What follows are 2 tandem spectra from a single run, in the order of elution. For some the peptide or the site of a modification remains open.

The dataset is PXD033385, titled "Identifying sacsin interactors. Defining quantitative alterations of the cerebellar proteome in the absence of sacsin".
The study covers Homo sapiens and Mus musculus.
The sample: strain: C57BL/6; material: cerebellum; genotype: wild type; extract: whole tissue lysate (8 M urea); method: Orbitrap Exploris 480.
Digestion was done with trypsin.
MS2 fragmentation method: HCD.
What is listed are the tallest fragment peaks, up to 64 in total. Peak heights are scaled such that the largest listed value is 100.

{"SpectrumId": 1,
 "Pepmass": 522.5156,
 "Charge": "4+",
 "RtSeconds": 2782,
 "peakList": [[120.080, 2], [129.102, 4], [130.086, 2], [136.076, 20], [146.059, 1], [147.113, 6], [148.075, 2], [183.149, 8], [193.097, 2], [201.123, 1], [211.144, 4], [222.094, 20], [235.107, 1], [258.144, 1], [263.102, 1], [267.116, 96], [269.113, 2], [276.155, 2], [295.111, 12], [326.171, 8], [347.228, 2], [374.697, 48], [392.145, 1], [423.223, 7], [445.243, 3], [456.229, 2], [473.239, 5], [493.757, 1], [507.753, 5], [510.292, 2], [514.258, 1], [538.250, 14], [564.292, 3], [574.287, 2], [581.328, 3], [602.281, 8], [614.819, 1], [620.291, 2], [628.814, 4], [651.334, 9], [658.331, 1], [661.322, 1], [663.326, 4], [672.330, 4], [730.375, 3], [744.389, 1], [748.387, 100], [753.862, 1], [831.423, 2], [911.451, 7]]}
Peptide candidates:
1. ERIDTRNELESYAYSLK [probable]
Fragment ions: 129.102 (y1-18), 130.086 (y1-17), 136.076 (Imm-Y), 147.113 (y1), 347.228 (y3), 507.753 (b8^2+), 510.292 (y4), 514.258 (b4), 564.292 (b9^2+), 581.328 (y5), 628.814 (b10^2+), 663.326 (b11-18^2+), 672.330 (b11^2+), 744.389 (y6), 753.862 (b12^2+), 831.423 (y7)
Probable co-eluting peptide: MYPIDFEK/2 at m/z 521.75, with 276.155 (y2), 295.111 (b2), 423.223 (y3), 538.250 (y4), 651.334 (y5), 748.387 (y6), 911.451 (y7)

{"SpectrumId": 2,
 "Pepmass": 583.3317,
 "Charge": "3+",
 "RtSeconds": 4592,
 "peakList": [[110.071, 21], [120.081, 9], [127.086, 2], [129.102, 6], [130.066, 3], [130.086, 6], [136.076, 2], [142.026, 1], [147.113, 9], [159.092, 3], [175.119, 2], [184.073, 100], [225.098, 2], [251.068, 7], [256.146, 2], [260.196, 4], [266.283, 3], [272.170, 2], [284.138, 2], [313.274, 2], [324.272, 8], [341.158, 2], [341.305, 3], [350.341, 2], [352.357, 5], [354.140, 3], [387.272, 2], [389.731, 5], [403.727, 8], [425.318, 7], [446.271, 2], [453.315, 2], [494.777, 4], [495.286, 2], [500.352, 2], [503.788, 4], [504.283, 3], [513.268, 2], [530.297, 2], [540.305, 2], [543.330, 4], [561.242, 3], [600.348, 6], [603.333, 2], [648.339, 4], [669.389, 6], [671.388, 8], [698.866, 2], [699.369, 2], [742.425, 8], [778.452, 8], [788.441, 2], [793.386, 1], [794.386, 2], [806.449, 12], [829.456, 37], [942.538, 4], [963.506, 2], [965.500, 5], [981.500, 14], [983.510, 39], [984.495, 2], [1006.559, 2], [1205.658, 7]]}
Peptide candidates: unidentified